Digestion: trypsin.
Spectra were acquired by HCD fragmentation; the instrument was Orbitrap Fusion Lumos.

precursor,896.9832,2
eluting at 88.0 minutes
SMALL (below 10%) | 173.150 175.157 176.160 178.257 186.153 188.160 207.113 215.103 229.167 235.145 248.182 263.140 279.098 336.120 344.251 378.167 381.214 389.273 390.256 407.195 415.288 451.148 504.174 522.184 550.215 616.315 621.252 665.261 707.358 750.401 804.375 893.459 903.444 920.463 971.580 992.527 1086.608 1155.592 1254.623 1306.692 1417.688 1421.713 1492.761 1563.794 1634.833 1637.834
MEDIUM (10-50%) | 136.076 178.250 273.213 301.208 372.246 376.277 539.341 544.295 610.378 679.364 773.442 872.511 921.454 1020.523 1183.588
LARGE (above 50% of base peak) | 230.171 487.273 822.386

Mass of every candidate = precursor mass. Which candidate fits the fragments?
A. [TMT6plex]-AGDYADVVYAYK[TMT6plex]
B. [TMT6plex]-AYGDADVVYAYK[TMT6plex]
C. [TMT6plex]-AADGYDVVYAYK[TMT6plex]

Choose C, [TMT6plex]-AADGYDVVYAYK[TMT6plex].

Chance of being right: 0.99
Explained peaks: 376.277: y1; 539.341: y2; 610.378: y3; 773.442: y4; 872.511: y5; 971.580: y6; 1086.608: y7; 1306.692: y9; 1421.713: y10; 1492.761: y11; 301.208: b1; 372.246: b2; 487.273: b3; 544.295: b4; 707.358: b5; 822.386: b6; 921.454: b7; 1020.523: b8; 1183.588: b9; 1254.623: b10; 1417.688: b11; 804.375: b6-H2O; 903.444: b7-H2O; 273.213: a1; 344.251: a2; 679.364: a5; 893.459: a7; 992.527: a8; 1155.592: a9; 215.103: internal DV; 235.145: internal VY-CO; 263.140: internal VY; 279.098: internal YD; 336.120: internal DGY; 378.167: internal YDV; 451.148: internal DGYD; 136.076: imm. Y; 230.171: cleaved tag